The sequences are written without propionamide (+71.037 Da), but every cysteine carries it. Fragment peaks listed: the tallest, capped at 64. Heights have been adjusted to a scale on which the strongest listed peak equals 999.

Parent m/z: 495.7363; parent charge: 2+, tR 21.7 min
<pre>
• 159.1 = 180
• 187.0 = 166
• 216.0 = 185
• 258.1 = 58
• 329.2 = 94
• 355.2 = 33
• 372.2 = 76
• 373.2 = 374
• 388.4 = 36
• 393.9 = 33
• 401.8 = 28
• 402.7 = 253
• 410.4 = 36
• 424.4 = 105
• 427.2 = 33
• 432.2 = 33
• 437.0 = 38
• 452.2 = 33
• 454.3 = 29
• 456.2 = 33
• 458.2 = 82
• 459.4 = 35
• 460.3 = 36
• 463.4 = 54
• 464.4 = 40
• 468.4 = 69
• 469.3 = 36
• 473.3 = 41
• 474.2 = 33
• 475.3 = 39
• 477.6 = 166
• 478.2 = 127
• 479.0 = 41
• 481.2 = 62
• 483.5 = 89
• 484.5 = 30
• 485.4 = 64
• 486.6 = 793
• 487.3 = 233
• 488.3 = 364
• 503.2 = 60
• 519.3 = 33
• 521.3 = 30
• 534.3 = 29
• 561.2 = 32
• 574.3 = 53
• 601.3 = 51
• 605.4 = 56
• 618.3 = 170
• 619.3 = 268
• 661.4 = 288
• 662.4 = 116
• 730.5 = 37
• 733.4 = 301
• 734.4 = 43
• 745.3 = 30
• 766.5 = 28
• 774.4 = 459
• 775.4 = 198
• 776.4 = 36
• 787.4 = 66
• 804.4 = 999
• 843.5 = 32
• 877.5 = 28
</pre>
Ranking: {"SVANMDPTR": "99%"}
Modifications: none | Chemical formula: C39H67N13O15S | Monoisotopic mass: 989.4600 Da | Precursor mass error: -2.0 ppm | Intensity explained: 54% | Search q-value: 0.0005 | Measured neutral mass: 989.458 Da | Order taken from the database: S1-V2, P7-R9
Peak identities: {"373.2": "y3", "488.3": "y4", "619.3": "y5", "733.4": "y6", "804.4": "y7", "402.7": "y7^2", "187.0": "b2", "372.2": "b4", "503.2": "b5", "618.3": "b6", "787.4": "y7-NH3", "159.1": "a2", "475.3": "a5", "486.6": "precursor-H2O^2", "734.4": "y6 13C"}

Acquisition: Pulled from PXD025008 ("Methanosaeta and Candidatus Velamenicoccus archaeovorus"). The sample: run type: fraction series; organism: Methanosaeta and Candidatus Velamenicoccus archaeovorus (enrichment culture); material: cells; medium: methanogenic medium with limonene as carbon source; fraction: gel slice 10. The digest was prepared with trypsin. Instrument and fragmentation method: LTQ Orbitrap Velos, CID. Expect fragment mass errors of up to 0.5 m/z.